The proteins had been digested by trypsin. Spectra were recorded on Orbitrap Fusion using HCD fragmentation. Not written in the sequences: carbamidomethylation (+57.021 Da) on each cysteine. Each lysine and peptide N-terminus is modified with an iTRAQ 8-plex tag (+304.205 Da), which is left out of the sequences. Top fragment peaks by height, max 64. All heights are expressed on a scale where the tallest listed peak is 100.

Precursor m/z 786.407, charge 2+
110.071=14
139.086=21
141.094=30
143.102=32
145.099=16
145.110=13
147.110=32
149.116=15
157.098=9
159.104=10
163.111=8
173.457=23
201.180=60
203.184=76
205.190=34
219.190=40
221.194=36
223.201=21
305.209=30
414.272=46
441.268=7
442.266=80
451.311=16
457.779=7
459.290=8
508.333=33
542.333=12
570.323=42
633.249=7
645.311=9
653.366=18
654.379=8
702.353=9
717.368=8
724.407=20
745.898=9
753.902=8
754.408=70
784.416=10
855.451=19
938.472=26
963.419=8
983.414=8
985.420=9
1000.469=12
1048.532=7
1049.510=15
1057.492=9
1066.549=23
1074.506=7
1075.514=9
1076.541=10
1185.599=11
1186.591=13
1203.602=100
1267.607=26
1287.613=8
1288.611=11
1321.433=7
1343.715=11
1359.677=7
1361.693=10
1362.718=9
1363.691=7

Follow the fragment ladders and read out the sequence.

In neutral form, the 2+ precursor at m/z 786.407 has a mass of 1570.799 Da.

y series (read from the C-terminus; start 19.018, water plus a proton):
y1 451.311: +432.293 = K(+304.21)
y2 508.333: +57.022 = G
y4 724.407: +216.074 = a gap consistent with D + T, or E + S
y5 855.451: +131.044 = M
MH+ minus the last y ion: 716.36 = a gap, not read here

b ladder as read from the N-terminus, with a proton (1.007) as the base:
b1 442.266: +441.259 = H with the terminal +304.21
b2 570.323: +128.057 = Q

b 570.323 plus y 855.451 differs from the neutral mass plus two protons by 147.04 = M(+15.99)

Combined: HQM[+15.9949]M(216.074 Da)GK. These steps give only the mass of each gap.

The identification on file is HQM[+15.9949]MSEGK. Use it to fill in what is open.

216.074: SE, 216.075 by calculation
Total: 1570.806 Da calculated, 1570.799 Da from the precursor.

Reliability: 95%
Not ruled out: HQMM[+15.9949]SEGK [5%]
Assigned peaks, taking the likeliest candidate:
110.071 immonium H
305.209 intact tag
414.272 a1
442.266 b1
451.311 y1
508.333 y2
542.333 a2
570.323 b2
724.407 y4
855.451 y5
1000.469 b6-CH4SO
1057.492 b7-CH4SO